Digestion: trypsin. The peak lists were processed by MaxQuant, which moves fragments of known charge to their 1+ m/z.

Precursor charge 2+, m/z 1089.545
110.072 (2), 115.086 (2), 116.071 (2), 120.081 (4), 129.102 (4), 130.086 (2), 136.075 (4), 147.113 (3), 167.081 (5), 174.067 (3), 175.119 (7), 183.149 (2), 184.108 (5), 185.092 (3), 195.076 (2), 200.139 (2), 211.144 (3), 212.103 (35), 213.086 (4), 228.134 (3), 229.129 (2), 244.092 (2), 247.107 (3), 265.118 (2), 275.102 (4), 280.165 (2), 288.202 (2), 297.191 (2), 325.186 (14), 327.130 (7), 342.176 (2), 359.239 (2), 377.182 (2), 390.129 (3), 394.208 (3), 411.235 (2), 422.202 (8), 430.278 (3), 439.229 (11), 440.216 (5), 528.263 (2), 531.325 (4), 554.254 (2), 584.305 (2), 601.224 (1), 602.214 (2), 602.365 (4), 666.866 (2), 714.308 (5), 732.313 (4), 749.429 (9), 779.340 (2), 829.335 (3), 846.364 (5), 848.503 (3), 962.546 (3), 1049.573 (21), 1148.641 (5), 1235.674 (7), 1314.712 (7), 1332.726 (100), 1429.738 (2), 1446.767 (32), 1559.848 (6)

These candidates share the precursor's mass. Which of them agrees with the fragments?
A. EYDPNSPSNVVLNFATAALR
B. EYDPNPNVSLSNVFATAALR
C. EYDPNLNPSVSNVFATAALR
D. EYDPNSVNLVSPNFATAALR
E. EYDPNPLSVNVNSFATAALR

(C)

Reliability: firm
Peak assignments:
y13: 1332.726
internal-PN: 212.103
y14: 1446.767
y10: 1049.573
internal-PNL: 325.186
internal-PNLN: 439.229
y7: 749.429
y13-H2O: 1314.712
y1: 175.119
internal-DPN: 327.130
y12: 1235.674
y15: 1559.848
internal-DPNL: 440.216
y11: 1148.641
b6-H2O: 714.308
internal-PS-H2O: 167.081
internal-PN-CO: 184.108
b7: 846.364
b6: 732.313
y5: 531.325
imm F: 120.081
y6: 602.365
b2-H2O: 275.102
internal-DP: 213.086
imm Y: 136.075
y9: 962.546
internal-NL: 228.134
y4: 430.278
b3-H2O: 390.129
b7-NH3: 829.335
internal-PS: 185.092
y8: 848.503
y14-NH3: 1429.738
internal-NL-CO: 200.139
y3: 359.239
a2: 265.118
internal-PSVSNV: 584.305
y13++: 666.866
y2: 288.202
b5-NH3: 602.214
internal-NLN: 342.176
b5-H2O: 601.224